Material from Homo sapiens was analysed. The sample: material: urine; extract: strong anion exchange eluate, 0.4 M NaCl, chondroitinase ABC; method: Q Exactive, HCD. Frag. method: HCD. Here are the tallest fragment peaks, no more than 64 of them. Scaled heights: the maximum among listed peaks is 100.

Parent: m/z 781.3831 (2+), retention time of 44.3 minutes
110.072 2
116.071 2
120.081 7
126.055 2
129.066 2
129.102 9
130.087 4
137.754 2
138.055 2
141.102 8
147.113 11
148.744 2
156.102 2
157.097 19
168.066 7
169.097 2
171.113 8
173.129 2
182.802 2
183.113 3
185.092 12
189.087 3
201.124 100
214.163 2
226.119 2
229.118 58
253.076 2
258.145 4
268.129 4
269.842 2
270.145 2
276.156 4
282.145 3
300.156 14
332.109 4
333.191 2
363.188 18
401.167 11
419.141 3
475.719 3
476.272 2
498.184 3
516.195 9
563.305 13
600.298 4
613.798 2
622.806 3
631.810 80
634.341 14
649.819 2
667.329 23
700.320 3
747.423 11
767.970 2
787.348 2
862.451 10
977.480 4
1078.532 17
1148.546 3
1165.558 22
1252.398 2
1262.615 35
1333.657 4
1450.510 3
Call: DIAPSTDDLASLSEK, 99%
Mods: none | Error: -0.2 ppm | Bond coverage: 13 of 14 | Protein match: Microfibrillar-associated protein 5 (MFAP5, Q13361) | Residues: 64-78 | Neutral mass: 1560.752 Da
Identified fragments:
110.072 2 none
116.071 2 none
120.081 7 none
126.055 2 none
129.066 2 none
129.102 9 y_1-H2O+
130.087 4 y_1-NH3+
137.754 2 none
138.055 2 none
141.102 8 internal-AP-CO
147.113 11 y_1+
148.744 2 none
156.102 2 none
157.097 19 internal-PS-CO
168.066 7 none
169.097 2 internal-AP
171.113 8 none
173.129 2 none
182.802 2 none
183.113 3 none
185.092 12 internal-PS
189.087 3 internal-ST
201.124 100 a_2+
214.163 2 none
226.119 2 none
229.118 58 b_2+
253.076 2 none
258.145 4 y_2-H2O+
268.129 4 none
269.842 2 none
270.145 2 none
276.156 4 y_2+
282.145 3 b_3-H2O+
300.156 14 b_3+
332.109 4 internal-TDD
333.191 2 none
363.188 18 y_3+
401.167 11 internal-PSTD
419.141 3 internal-STDD
475.719 3 none
476.272 2 y_4+
498.184 3 none
516.195 9 internal-PSTDD
563.305 13 y_5+
600.298 4 none
613.798 2 none
622.806 3 y_12-H2O++
631.810 80 y_12++
634.341 14 y_6+
649.819 2 none
667.329 23 y_13++
700.320 3 b_7+
747.423 11 y_7+
767.970 2 none
787.348 2 none
862.451 10 y_8+
977.480 4 y_9+
1078.532 17 y_10+
1148.546 3 none
1165.558 22 y_11+
1252.398 2 none
1262.615 35 y_12+
1333.657 4 y_13+
1450.510 3 none